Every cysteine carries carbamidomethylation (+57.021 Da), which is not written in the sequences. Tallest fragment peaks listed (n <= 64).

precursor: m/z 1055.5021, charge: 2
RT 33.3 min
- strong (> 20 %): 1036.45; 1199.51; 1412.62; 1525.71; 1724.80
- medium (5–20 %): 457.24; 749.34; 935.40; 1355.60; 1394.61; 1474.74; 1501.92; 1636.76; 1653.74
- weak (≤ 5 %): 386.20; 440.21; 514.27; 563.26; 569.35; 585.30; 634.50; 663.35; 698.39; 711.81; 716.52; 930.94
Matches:
  ANSLAQLGK(+27.99)YTGEGESEEAK (90%)
Modifications: formylation on K9 | Elemental formula: C88H140N24O36 | Mass error: +1.6 ppm | Share of listed intensity explained: 88% | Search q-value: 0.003 | Residues whose order the peaks leave open: A1-L4, G12-E13, G14-E15, S16-K20
Fragment matches: 1412.62 = y13; 1525.71 = y14; 1199.51 = y11; 1724.80 = y16; 1036.45 = y10; 749.34 = y7; 935.40 = y9; 1636.76 = y15-NH3; 1355.60 = y12; 1394.61 = y13-H2O; 457.24 = b5; 563.26 = y5; 698.39 = b7; 386.20 = b4; 440.21 = b5-NH3; 585.30 = b6

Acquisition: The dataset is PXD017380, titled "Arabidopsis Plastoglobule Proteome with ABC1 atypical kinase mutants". Species sampled: Arabidopsis thaliana. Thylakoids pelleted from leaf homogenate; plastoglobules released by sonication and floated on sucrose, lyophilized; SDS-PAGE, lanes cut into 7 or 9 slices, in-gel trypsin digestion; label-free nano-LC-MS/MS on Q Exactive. The sample: strain: Col-0; time: 2.5 weeks growth; medium: soil, 16 hour photoperiod. Enzyme: trypsin. MS used: Q Exactive.